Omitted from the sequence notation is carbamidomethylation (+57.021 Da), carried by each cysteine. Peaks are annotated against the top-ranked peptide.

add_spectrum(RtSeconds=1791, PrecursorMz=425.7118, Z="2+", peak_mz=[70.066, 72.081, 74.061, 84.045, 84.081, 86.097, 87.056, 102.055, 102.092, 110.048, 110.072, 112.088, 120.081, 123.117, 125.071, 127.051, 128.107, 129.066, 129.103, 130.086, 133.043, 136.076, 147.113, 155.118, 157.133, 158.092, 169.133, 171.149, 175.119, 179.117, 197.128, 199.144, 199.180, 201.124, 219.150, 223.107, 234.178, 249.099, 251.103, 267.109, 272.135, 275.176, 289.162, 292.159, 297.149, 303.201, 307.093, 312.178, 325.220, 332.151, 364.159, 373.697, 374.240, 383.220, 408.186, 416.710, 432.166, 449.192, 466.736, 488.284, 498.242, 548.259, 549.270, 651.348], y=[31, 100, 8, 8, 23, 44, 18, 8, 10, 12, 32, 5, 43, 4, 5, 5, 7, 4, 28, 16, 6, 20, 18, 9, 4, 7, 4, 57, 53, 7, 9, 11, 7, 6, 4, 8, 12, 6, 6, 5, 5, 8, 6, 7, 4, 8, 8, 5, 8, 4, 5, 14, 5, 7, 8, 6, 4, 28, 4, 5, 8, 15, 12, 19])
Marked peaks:
175.119: y1
86.097: imm(L/I)
110.072: imm(H)
197.128: a2
498.242: y4
84.045: a1
383.220: y3
158.092: y1-17
416.710: precursor-18^2
112.088: imm(R-17)
312.178: y2
Likeliest peptide: [-17.0265]-QLQDAHR [80%]

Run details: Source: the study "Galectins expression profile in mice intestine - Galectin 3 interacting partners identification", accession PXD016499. The sample comes from Mus musculus. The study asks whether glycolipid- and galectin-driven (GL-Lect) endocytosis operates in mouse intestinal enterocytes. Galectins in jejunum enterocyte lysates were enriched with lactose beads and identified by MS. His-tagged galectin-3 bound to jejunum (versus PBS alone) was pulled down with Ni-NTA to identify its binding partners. Conditions of this sample: strain: C57BL/6; material: jejunum enterocytes. The proteins underwent trypsin digestion. The fragmentation method was HCD.